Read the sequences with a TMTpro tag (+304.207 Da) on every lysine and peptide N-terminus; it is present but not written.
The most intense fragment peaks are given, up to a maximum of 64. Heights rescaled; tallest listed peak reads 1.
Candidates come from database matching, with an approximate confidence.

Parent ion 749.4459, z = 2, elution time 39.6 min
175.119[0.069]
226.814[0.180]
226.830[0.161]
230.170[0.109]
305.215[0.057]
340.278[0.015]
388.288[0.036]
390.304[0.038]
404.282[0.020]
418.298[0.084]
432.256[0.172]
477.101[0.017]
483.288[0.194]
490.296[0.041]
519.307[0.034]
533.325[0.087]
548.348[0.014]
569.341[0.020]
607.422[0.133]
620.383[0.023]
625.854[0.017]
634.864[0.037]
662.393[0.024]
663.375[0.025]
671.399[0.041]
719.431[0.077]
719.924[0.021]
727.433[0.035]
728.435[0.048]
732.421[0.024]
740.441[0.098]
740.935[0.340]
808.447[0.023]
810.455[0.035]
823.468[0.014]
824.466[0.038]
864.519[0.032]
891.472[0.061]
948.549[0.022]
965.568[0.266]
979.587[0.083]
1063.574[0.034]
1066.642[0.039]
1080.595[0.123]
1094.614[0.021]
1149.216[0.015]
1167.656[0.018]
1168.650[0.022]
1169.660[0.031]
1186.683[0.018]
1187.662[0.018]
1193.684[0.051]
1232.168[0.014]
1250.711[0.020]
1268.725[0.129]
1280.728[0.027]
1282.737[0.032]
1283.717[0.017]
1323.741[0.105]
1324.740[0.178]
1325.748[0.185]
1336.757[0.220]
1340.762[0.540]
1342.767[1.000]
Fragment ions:
* 175.119 = y1
* 305.215 = cleaved tag
* 390.304 = a1
* 418.298 = b1
* 483.288 = y6++
* 533.325 = b2
* 607.422 = y2
* 662.393 = b7++
* 719.431 = y3-NH3
* 740.441 = p-H2O++
* 740.935 = p-NH3++
* 864.519 = y5
* 891.472 = b6
* 948.549 = y6-NH3
* 965.568 = y6
* 1063.574 = y7-NH3
* 1080.595 = y7
Proposed sequence: IDTGAEKR
P(correct): 0.95
Mods: only the fixed ones
Calculated monoisotopic mass: 1496.8808 Da
Intensity explained: 30%
Backbone bonds with an ion: 5 of 7
Observed mass: 1496.877 Da

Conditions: The protease used was trypsin. The instrument in this experiment was Orbitrap Fusion Lumos.